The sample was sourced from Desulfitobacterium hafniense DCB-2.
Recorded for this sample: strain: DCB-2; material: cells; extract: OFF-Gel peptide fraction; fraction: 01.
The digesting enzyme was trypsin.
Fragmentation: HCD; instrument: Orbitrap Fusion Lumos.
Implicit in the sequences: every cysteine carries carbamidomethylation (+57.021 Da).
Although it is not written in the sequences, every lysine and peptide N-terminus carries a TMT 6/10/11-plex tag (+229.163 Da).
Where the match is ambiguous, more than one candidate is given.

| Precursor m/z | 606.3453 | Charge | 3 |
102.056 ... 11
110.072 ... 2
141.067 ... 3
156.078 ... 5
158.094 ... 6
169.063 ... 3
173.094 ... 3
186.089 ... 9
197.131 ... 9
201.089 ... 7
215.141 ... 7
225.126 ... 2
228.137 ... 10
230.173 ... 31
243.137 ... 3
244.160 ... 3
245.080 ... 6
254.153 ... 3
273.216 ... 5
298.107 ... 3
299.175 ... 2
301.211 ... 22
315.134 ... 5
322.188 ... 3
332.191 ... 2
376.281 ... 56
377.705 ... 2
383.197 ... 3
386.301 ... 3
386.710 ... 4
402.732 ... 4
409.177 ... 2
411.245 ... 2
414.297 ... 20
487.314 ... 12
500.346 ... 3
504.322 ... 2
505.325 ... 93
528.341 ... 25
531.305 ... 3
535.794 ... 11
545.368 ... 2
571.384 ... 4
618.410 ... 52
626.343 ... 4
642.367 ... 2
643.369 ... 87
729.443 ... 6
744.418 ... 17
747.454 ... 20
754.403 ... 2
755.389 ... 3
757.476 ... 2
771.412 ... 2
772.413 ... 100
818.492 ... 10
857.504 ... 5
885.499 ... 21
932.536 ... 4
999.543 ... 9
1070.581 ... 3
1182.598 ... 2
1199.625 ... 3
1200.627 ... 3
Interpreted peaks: 376.28 = y1 | 505.33 = y2 | 618.41 = y3 | 747.45 = y4 | 818.49 = y5 | 932.54 = y6 | 301.21 = b1 | 414.30 = b2 | 528.34 = b3 | 643.37 = b4 | 772.41 = b5 | 885.50 = b6 | 999.54 = b7 | 1070.58 = b8 | 1199.63 = b9 | 487.31 = y2-H2O | 244.16 = y2-H2O^2+ | 729.44 = y4-H2O | 626.34 = b4-NH3 | 754.40 = b5-H2O | 755.39 = b5-NH3 | 1182.60 = b9-NH3 | 273.22 = a1 | 386.30 = a2 | 500.35 = a3 | 744.42 = a5 | 857.50 = a6 | 158.09 = int NA-CO | 173.09 = int AE-CO | 186.09 = int NA | 201.09 = int AE | 215.14 = int EL-CO | 225.13 = int EL-H2O | 228.14 = int LN | 243.14 = int EL | 245.08 = int DE | 299.18 = int LNA | 315.13 = int NAE | 102.06 = immonium E | 230.17 = tag ion | 1200.63 = b9 iso1
Call: ALNDELNAEIEK
ID confidence: 0.99
Close rivals: n/a
Mods: only the fixed ones; Molecular formula: C73[13C]8H135N17[15N]2O27; Calculated monoisotopic mass: 1815.9984 Da; Matched intensity: 90%; Cleavages seen: 11 of 11; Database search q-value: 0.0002; Protein: ATP synthase subunit alpha (atpA, B8FZ36); Species: Desulfitobacterium hafniense; Stretches of unproven order: none